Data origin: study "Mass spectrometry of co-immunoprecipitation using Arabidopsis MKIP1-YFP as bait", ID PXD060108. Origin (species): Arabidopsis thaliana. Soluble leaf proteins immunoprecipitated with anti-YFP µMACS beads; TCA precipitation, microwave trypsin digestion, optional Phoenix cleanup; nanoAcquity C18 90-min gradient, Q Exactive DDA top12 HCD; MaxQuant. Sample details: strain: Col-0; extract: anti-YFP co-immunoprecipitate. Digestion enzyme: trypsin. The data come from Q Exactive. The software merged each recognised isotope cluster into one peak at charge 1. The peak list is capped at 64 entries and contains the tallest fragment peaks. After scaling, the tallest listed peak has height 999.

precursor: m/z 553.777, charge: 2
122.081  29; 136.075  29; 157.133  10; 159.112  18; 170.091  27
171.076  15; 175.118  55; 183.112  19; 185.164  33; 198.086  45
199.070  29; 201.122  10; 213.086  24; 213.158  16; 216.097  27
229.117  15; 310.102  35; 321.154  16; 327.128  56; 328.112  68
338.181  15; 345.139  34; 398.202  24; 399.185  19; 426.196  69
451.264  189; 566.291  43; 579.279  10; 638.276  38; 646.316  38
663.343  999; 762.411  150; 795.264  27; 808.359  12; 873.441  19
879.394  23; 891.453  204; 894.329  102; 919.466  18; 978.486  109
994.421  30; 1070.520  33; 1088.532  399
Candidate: QSEVPDIYR (0.99)
Modifications: none | Molecular formula: C48H75N13O17 | Calculated mass: 1105.5404 Da | Explained intensity: 72% | Bond coverage: 8 of 8 | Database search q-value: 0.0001 | Measured neutral mass: 1105.539 Da
Matched peaks:
m/z 136.075: immonium Y
m/z 175.118: y1
m/z 198.086: b2-H2O
m/z 199.070: b2-NH3
m/z 201.122: int. EV-CO
m/z 213.086: int. PD
m/z 216.097: b2
m/z 229.117: int. EV
m/z 321.154: y2-NH3
m/z 327.128: b3-H2O
m/z 328.112: b3-NH3
m/z 338.181: y2
m/z 345.139: b3
m/z 426.196: b4-H2O
m/z 451.264: y3
m/z 566.291: y4
m/z 638.276: b6-H2O
m/z 646.316: y5-NH3
m/z 663.343: y5
m/z 762.411: y6
m/z 873.441: y7-H2O
m/z 891.453: y7
m/z 978.486: y8